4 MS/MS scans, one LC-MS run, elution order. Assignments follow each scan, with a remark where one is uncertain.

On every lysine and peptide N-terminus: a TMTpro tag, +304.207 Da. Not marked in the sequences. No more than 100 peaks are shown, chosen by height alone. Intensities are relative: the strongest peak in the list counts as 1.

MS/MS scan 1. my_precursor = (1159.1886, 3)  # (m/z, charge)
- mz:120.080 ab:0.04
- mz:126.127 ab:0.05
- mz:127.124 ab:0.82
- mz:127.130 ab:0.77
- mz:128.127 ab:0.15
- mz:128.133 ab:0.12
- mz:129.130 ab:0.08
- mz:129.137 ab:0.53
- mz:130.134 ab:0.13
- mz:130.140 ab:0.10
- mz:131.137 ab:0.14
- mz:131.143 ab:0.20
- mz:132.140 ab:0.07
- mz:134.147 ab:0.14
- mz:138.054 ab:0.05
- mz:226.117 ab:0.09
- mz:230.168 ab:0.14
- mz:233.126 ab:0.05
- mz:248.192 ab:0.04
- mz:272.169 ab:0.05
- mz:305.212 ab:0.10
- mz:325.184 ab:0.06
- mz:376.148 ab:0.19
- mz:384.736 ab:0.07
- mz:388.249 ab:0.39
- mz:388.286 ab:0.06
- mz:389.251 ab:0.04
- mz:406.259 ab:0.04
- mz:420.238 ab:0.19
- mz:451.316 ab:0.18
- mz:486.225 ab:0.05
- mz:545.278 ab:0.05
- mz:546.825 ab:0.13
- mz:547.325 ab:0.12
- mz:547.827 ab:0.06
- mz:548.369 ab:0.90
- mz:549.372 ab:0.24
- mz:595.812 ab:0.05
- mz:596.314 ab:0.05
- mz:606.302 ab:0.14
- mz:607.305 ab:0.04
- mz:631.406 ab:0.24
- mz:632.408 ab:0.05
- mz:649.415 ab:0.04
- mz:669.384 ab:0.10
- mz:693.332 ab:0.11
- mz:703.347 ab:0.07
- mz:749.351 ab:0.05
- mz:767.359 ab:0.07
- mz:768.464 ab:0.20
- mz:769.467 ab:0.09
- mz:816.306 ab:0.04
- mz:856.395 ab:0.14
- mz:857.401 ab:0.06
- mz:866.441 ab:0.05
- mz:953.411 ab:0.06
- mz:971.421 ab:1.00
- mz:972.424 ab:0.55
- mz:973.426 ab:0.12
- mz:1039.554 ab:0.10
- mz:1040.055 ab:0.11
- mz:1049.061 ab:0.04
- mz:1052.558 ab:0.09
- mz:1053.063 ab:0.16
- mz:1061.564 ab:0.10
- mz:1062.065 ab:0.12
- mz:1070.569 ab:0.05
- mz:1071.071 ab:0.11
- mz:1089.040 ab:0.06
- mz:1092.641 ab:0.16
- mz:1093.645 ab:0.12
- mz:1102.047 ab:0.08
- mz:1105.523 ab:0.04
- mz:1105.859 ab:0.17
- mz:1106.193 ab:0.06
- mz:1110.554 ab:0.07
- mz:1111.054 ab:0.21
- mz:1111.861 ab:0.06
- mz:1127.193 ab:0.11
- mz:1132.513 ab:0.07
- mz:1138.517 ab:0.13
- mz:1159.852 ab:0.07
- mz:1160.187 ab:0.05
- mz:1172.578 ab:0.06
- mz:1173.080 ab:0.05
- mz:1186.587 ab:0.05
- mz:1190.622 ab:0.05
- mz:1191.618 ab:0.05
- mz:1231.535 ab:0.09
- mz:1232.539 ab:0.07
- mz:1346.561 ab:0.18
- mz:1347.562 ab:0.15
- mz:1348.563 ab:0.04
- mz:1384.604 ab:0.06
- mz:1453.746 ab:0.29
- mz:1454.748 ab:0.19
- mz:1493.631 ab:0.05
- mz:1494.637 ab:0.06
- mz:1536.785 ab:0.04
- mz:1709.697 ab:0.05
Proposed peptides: {"DGESYDPYDFSEAETQM(ox)PQVHT(ph)PK": 0.99}
Mods: oxidation on M17 and phosphorylation on T22; Calculated mass: 3474.5460 Da
Matched peaks:
451.316,y1 +K
548.369,y2 +P
866.441,y4 +HT(ph)
1190.622,y7 +PQV
595.812,y7++
420.238,b1 +D
606.302,b3 +GE
693.332,b4 +S
856.395,b5 +Y
971.421,b6 +D
1231.535,b8 +PY
1346.561,b9 +D
1493.631,b10 +F
1709.697,b12 +SE
631.406,y3-H3PO4
768.464,y4-H3PO4
384.736,y4-H3PO4++
1092.641,y7-H3PO4
546.825,y7-H3PO4++
953.411,b6-H2O
226.117,int(PQ)
325.184,int(PQV)
376.148,int(YDP)
120.080,F immonium
305.212,intact tag
126.127,tag reporter
127.124,tag reporter
127.130,tag reporter
128.127,tag reporter
128.133,tag reporter
129.130,tag reporter
129.137,tag reporter
130.134,tag reporter
130.140,tag reporter
131.137,tag reporter
131.143,tag reporter
132.140,tag reporter
134.147,tag reporter
547.325,y7-H3PO4++ iso1
547.827,y7-H3PO4++ iso2
549.372,y2 iso1
596.314,y7++ iso1
607.305,b3 iso1
632.408,y3-H3PO4 iso1
769.467,y4-H3PO4 iso1
857.401,b5 iso1
972.424,b6 iso1
973.426,b6 iso2
1093.645,y7-H3PO4 iso1
1191.618,y7 iso1
1232.539,b8 iso1
1347.562,b9 iso1
1348.563,b9 iso2
1494.637,b10 iso1

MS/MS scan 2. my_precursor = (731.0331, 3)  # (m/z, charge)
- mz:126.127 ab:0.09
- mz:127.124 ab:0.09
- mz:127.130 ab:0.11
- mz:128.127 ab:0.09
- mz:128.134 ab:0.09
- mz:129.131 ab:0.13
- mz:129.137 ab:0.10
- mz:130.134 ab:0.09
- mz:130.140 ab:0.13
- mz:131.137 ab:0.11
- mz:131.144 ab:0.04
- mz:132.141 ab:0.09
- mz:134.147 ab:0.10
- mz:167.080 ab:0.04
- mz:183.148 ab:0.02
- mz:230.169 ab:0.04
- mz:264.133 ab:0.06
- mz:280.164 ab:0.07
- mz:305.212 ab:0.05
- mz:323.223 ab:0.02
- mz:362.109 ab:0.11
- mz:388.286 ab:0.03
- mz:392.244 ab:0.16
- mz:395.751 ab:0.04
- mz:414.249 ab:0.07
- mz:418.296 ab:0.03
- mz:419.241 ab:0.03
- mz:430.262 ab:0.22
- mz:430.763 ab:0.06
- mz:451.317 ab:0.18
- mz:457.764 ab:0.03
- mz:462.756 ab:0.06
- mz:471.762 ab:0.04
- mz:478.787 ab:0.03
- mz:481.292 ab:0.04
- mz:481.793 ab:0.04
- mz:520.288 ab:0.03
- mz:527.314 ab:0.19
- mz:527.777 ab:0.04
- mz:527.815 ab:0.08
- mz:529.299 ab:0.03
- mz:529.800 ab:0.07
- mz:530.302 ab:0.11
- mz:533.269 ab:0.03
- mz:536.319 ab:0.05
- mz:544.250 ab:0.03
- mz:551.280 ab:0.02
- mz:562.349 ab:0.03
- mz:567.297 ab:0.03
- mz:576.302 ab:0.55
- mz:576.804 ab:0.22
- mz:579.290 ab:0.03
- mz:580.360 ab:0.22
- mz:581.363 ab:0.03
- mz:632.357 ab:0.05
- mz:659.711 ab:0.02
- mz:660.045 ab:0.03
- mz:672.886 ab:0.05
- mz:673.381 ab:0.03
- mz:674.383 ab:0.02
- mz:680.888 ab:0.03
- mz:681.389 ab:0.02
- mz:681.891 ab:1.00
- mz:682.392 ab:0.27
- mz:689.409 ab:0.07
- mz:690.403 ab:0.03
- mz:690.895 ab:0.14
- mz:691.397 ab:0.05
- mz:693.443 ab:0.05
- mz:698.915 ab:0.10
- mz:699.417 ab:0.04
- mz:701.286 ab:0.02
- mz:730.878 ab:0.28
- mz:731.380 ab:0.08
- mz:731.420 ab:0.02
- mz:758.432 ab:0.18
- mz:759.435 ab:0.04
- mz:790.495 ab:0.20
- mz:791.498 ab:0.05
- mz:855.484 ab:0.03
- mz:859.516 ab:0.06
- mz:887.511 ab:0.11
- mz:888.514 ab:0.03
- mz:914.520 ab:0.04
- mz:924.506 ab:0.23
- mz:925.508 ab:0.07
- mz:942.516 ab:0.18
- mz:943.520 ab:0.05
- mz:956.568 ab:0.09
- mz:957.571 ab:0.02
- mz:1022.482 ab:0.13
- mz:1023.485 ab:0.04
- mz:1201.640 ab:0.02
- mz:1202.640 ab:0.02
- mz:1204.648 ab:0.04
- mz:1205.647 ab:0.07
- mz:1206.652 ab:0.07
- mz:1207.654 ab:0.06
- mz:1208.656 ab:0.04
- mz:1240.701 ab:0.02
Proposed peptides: {"SPSLS(ph)PSPPS(ph)PIEK": 0.70, "SPSLS(ph)PSPPS(ph)PLEK": 0.25}
The I/L forms fit the peaks equally well.
Matched peaks for the first candidate:
451.317,y1 +K
580.360,y2 +E
693.443,y3 +I
790.495,y4 +P
395.751,y4++
527.777,y6++ +PS(ph)
576.302,y7++ +P
392.244,b1 +S
689.409,b4 +PSL
562.349,y2-H2O
859.516,y5-H3PO4
430.262,y5-H3PO4++
956.568,y6-H3PO4
478.787,y6-H3PO4++
527.314,y7-H3PO4++
567.297,y7-H2O++
758.432,b5-H3PO4
855.484,b6-H3PO4
942.516,b7-H3PO4
1022.482,b7-H2O
362.109,int(PPS(ph))
701.286,int(PPS(ph)PIE)
305.212,intact tag
126.127,tag reporter
127.124,tag reporter
127.130,tag reporter
128.127,tag reporter
128.134,tag reporter
129.131,tag reporter
129.137,tag reporter
130.134,tag reporter
130.140,tag reporter
131.137,tag reporter
131.144,tag reporter
132.141,tag reporter
134.147,tag reporter
430.763,y5-H3PO4++ iso1
527.815,y7-H3PO4++ iso1
576.804,y7++ iso1
581.363,y2 iso1
759.435,b5-H3PO4 iso1
791.498,y4 iso1
943.520,b7-H3PO4 iso1
957.571,y6-H3PO4 iso1
1023.485,b7-H2O iso1

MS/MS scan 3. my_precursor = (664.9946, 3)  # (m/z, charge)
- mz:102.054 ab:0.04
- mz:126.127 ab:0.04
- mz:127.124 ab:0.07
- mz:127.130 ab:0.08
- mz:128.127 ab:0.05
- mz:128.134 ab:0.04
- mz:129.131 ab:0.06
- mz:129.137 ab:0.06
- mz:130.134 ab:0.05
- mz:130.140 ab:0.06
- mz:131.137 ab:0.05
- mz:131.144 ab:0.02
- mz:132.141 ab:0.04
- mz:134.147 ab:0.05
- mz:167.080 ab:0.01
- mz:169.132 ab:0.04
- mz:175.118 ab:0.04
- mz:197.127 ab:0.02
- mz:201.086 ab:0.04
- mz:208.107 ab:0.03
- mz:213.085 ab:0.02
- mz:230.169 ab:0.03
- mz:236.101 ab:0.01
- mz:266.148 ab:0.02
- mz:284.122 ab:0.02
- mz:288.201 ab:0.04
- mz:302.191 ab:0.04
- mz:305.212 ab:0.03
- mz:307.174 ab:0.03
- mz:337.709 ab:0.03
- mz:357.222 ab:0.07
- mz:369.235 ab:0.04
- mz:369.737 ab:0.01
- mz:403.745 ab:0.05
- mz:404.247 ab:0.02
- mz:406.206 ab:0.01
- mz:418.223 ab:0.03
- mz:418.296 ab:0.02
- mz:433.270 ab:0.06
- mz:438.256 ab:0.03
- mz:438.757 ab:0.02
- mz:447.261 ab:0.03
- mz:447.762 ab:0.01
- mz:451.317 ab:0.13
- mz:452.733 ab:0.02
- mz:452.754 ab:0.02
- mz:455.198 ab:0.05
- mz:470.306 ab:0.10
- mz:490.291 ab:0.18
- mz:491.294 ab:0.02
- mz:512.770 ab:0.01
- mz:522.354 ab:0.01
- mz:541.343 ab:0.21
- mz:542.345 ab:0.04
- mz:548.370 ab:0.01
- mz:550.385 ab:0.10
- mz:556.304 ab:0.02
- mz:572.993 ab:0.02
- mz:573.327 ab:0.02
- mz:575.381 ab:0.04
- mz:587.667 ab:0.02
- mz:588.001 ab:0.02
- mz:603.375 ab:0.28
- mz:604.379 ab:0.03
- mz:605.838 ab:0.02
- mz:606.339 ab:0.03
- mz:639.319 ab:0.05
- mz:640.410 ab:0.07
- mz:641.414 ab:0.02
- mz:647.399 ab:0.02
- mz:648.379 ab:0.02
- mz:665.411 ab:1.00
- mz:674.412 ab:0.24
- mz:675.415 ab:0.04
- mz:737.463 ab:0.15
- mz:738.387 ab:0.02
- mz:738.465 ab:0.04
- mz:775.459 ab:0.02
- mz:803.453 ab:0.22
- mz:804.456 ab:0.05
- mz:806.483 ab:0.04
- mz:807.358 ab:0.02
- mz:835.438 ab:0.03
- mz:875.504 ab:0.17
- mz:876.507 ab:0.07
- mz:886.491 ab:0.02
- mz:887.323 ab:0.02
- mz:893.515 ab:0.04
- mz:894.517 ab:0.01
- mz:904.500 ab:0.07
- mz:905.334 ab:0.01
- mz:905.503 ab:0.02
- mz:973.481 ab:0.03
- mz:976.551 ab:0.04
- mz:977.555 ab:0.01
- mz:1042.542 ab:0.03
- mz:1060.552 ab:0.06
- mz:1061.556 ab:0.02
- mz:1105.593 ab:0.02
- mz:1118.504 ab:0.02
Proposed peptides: {"QGLAETSS(ph)PVAIS(ph)LR": 0.95}
Mods: phosphorylation on S8 and phosphorylation on S13; Calculated mass: 1991.9655 Da; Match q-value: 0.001
Matched peaks:
175.118,y1 +R
288.201,y2 +L
455.198,y3 +S(ph)
639.319,y5 +AI
738.387,y6 +V
835.438,y7 +P
418.223,y7++
433.270,b1 +Q
490.291,b2 +G
603.375,b3 +L
674.412,b4 +A
803.453,b5 +E
904.500,b6 +T
357.222,y3-H3PO4
470.306,y4-H3PO4
541.343,y5-H3PO4
640.410,y6-H3PO4
737.463,y7-H3PO4
369.235,y7-H3PO4++
452.733,y8-H3PO4++
886.491,b6-H2O
1060.552,b8-H3PO4
575.381,a3
775.459,a5
876.507,a6
169.132,int(PV-CO)
197.127,int(PV)
201.086,int(AE)
102.054,E immonium
305.212,intact tag
126.127,tag reporter
127.124,tag reporter
127.130,tag reporter
128.127,tag reporter
128.134,tag reporter
129.131,tag reporter
129.137,tag reporter
130.134,tag reporter
130.140,tag reporter
131.137,tag reporter
131.144,tag reporter
132.141,tag reporter
134.147,tag reporter
369.737,y7-H3PO4++ iso1
491.294,b2 iso1
542.345,y5-H3PO4 iso1
604.379,b3 iso1
641.414,y6-H3PO4 iso1
675.415,b4 iso1
738.465,y7-H3PO4 iso1
804.456,b5 iso1
905.503,b6 iso1
1061.556,b8-H3PO4 iso1

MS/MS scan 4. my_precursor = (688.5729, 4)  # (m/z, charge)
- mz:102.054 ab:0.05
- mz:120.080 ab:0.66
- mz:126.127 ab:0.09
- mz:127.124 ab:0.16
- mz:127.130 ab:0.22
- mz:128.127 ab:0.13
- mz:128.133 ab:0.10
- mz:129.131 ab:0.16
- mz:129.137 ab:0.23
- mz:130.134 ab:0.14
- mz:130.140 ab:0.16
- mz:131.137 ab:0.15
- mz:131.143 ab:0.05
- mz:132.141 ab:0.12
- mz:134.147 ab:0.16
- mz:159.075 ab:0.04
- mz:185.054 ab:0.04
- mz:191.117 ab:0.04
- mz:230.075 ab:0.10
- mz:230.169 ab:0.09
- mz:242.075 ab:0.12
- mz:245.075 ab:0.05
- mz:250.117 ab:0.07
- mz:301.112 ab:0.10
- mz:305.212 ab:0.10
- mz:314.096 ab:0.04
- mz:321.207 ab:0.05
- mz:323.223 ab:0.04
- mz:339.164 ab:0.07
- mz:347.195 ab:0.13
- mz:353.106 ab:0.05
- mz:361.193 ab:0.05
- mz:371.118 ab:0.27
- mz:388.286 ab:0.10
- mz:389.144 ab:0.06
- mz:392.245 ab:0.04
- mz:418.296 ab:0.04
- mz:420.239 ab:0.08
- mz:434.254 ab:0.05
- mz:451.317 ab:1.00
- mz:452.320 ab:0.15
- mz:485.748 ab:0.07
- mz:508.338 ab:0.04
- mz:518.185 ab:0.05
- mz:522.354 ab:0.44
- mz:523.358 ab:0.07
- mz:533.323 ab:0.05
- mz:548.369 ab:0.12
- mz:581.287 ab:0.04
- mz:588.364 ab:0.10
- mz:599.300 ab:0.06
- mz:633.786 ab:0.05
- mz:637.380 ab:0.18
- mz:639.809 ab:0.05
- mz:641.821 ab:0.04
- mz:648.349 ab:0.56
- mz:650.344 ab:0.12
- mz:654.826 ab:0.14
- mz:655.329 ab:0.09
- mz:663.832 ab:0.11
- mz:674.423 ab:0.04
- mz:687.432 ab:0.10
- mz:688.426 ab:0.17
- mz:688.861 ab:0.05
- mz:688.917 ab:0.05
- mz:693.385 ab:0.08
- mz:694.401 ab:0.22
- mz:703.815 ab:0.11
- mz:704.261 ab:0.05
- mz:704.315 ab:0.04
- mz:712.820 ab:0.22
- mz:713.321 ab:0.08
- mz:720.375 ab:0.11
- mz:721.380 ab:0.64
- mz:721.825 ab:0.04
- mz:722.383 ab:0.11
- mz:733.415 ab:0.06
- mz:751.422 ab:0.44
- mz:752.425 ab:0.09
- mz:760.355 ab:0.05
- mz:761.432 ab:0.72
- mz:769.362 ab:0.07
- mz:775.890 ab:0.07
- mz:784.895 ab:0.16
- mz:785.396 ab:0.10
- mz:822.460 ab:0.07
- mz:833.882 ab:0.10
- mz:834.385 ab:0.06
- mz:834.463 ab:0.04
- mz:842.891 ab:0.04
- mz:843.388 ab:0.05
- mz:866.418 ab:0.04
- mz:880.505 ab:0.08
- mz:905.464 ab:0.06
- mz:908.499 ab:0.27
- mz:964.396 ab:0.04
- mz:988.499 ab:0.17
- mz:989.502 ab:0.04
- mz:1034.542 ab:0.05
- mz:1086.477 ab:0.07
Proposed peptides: {"EFS(ph)APST(ph)PTGTLEFAGGDAK": 0.85, "EFS(ph)APSTPT(ph)GTLEFAGGDAK": 0.05}
These differ only in where the modification sits.
Mods: phosphorylation on S3 and phosphorylation on T7; Calculated mass: 2750.2739 Da
Matched peaks for the first candidate:
451.317,y1 +K
522.354,y2 +A
637.380,y3 +D
694.401,y4 +G
751.422,y5 +G
822.460,y6 +A
434.254,b1 +E
733.415,y5-H2O
650.344,b3-H3PO4
721.380,b4-H3PO4
905.464,b6-H3PO4
1086.477,b7-H3PO4
159.075,int(TG)
230.075,int(GGD)
301.112,int(AGGD)
599.300,int(PTGTLE)
102.054,E immonium
120.080,F immonium
305.212,intact tag
126.127,tag reporter
127.124,tag reporter
127.130,tag reporter
128.127,tag reporter
128.133,tag reporter
129.131,tag reporter
129.137,tag reporter
130.134,tag reporter
130.140,tag reporter
131.137,tag reporter
131.143,tag reporter
132.141,tag reporter
134.147,tag reporter
452.320,y1 iso1
523.358,y2 iso1
722.383,b4-H3PO4 iso1
752.425,y5 iso1

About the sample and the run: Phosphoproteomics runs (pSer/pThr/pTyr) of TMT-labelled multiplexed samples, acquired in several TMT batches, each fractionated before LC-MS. Sample conditions: fraction: 5. The protein sample was treated with trypsin for digestion. Tandem mass spectra were obtained by HCD.